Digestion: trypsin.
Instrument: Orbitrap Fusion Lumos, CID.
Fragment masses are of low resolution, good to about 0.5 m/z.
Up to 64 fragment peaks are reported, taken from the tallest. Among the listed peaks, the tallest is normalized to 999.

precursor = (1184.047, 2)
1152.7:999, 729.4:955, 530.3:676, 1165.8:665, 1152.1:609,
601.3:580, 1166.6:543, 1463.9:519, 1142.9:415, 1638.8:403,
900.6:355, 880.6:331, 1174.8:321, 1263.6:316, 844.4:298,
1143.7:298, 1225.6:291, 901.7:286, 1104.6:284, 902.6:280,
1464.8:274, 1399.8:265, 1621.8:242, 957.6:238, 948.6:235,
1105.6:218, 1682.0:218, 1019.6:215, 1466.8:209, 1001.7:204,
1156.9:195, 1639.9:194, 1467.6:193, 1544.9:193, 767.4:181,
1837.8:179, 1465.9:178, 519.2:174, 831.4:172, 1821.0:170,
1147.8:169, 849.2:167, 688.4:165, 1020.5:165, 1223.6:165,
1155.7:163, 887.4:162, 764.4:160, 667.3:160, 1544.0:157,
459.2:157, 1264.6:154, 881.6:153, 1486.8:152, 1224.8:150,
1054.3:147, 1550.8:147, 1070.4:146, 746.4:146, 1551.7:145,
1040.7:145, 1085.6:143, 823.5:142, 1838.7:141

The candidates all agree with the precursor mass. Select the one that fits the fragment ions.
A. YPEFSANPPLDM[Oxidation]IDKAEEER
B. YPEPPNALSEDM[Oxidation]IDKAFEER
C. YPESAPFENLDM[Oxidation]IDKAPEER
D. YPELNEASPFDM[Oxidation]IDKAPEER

Option D, YPELNEASPFDM[Oxidation]IDKAPEER.

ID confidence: very strong
Fragment ions:
- y4, 530.3
- y5, 601.3
- y6, 729.4
- b6, 746.4
- y7, 844.4
- b8-17, 887.4
- y8, 957.6
- y18(2+), 1054.3
- y9, 1104.6
- y9 iso1, 1105.6
- precursor-18(2+), 1174.8
- b11, 1263.6
- b11 iso1, 1264.6
- y12, 1463.9
- y12 iso1, 1464.8
- y13, 1550.8
- y13 iso1, 1551.7
- y14, 1621.8
- b14, 1638.8
- b14 iso1, 1639.9
- b16, 1837.8
- b16 iso1, 1838.7